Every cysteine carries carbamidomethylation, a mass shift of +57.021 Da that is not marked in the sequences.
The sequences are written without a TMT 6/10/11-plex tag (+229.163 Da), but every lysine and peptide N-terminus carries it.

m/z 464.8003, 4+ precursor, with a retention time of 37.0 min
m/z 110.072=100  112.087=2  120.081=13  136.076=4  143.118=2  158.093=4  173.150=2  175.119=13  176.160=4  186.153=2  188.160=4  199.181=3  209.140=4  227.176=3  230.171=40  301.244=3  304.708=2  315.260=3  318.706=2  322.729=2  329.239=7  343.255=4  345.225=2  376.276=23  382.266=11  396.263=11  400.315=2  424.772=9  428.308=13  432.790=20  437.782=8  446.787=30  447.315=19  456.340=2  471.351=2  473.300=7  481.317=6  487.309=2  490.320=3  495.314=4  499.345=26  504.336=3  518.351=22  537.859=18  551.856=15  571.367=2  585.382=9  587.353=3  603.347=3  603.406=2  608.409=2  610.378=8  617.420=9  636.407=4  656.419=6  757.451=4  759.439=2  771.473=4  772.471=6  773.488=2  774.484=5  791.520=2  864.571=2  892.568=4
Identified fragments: y1 at 376.276; y2 at 447.315; y3 at 518.351; y4 at 617.420; b2^2 at 322.729; b3 at 791.520; b3^2 at 396.263; b4 at 892.568; b4^2 at 446.787; b5^2 at 495.314; b6^2 at 551.856; b4-18^2 at 437.782; a4 at 864.571; imm. H at 110.072; imm. F at 120.081; tag ion at 230.171
Candidates: {"KGFTPLHVAAK": "99%"}
Error: +3.7 ppm
Explained intensity: 54%
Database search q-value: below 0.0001
Observed mass: 1855.172 Da
Order not shown by the fragments: K1-G2

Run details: The material is from Mus musculus. Recorded for this sample: material: skeletal muscle. The proteins had been digested by trypsin. Instrument for these spectra: Q Exactive HF.